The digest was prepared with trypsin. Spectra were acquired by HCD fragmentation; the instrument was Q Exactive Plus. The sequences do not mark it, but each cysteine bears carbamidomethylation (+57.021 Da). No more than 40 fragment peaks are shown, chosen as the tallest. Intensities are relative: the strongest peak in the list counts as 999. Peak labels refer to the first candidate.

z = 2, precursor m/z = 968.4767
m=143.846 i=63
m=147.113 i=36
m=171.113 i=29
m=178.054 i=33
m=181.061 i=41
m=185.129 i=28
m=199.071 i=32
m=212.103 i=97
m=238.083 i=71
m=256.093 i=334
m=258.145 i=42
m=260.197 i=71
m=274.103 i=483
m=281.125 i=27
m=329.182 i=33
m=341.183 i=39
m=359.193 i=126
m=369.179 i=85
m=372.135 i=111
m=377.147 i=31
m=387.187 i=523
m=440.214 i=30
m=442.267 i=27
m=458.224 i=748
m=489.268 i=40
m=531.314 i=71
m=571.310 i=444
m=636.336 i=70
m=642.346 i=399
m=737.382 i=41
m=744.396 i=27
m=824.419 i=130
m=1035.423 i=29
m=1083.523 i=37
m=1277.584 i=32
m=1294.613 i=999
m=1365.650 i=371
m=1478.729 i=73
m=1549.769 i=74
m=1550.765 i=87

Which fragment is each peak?
147.113 -> y1 +K; 260.197 -> y2 +L; 489.268 -> y4 +ND; 636.336 -> y5 +F; 737.382 -> y6 +T; 824.419 -> y7 +S; 1083.523 -> y9 +CV; 1294.613 -> y11 +PN; 1365.650 -> y12 +A; 1478.729 -> y13 +L; 1549.769 -> y14 +A; 274.103 -> b3 +(ac)-SSG; 387.187 -> b4 +I; 458.224 -> b5 +A; 571.310 -> b6 +L; 642.346 -> b7 +A; 1277.584 -> y11-NH3; 199.071 -> b2-H2O; 256.093 -> b3-H2O; 369.179 -> b4-H2O; 440.214 -> b5-H2O; 359.193 -> a4; 171.113 -> internal-GI; 185.129 -> internal-IA; 212.103 -> internal-PN; 258.145 -> internal-SGI; 329.182 -> internal-SGIA; 372.135 -> internal-PNC; 377.147 -> internal-FND; 1550.765 -> y14 isotope

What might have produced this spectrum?
(ac)-SSGIALAPNCVSTFNDLK
Match probability: 99%

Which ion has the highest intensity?
Identity of m/z 1294.613: y11 - the last 11 residues (PNCVSTFNDLK), charge 1+.

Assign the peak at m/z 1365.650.
The peak at m/z 1365.650 is y12: the last 12 residues (APNCVSTFNDLK), charge 1+.

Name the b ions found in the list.
b3, b4, b5, b6 and b7.